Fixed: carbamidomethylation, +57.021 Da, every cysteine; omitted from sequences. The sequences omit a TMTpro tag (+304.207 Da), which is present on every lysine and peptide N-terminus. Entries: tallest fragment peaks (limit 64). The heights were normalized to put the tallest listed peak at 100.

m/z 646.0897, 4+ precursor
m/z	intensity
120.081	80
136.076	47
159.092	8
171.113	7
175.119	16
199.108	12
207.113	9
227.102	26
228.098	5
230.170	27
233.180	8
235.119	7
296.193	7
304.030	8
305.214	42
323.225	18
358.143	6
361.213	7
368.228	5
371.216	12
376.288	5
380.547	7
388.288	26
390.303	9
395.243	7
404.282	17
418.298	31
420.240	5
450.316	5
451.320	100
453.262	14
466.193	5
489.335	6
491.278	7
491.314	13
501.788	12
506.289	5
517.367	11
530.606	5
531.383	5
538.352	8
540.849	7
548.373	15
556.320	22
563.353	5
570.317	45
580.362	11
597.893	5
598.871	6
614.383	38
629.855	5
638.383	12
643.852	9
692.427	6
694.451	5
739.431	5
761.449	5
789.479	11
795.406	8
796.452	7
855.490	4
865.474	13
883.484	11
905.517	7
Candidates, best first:
#1 FRPAEPHFTSDGSSFYK	0.99
Mods: only the fixed ones
Formula: C107[13C]14H175N25[15N]4O33
Precursor mass error: +1.5 ppm
Explained intensity: 50%
Bond coverage: 8 of 16
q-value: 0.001
Taxon: Rattus norvegicus
Peak identities:
y1	451.32
y2	614.38
y3	761.45
b5	905.52
b5^2	453.26
b6^2	501.79
b7^2	570.32
b7^3	380.55
b8^2	643.85
b11^2	795.41
b11^3	530.61
int EP-CO	199.11
int EP	227.10
int PH	235.12
F immonium	120.08
Y immonium	136.08
cleaved tag	305.21

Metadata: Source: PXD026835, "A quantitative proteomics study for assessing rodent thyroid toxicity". Source species: Rattus norvegicus. The sample: strain: Wistar (RjHan:WI), male; material: liver; fraction: 2. The digesting enzyme was trypsin. MS instrument: Q Exactive HF | fragmentation: HCD.